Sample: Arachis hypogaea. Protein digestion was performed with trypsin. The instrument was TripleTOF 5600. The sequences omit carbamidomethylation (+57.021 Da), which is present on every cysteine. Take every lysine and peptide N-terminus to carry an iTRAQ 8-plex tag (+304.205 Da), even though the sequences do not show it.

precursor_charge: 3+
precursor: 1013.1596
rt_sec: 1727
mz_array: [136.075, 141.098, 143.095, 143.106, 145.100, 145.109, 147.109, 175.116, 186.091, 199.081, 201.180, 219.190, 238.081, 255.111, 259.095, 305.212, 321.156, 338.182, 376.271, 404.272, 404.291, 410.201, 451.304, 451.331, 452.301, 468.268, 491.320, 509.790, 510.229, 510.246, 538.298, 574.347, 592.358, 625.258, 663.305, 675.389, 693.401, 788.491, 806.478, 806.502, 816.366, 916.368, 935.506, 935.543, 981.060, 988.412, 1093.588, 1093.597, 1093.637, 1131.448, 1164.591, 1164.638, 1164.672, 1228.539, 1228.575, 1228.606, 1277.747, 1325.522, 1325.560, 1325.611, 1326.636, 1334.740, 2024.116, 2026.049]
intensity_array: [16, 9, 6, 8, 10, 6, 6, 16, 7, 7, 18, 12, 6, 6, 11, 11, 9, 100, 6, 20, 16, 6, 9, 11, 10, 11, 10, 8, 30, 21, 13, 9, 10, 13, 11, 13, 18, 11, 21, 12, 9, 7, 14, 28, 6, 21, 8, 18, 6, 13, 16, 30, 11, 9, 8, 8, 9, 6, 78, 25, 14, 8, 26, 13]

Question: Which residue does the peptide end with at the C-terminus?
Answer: Arginine [R].

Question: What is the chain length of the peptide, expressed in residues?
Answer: Residue count: 26.

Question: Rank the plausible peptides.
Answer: VSTTIETGALGQSYPPSQGSFN[Deamidated]GDYR, near certain

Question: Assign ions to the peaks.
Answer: 175.116 y1, 338.182 y2, 510.229 y4, 625.258 y5, 916.368 y8, 1131.448 y10, 1228.539 y11, 1325.560 y12, 491.320 b2, 592.358 b3, 693.401 b4, 806.502 b5, 935.543 b6, 1093.597 b8, 1164.638 b9, 1277.747 b10, 1334.740 b11, 321.156 y2-NH3, 574.347 b3-H2O, 675.389 b4-H2O, 788.491 b5-H2O, 410.201 internal-PPSQ, 136.075 Y immonium, 305.212 whole tag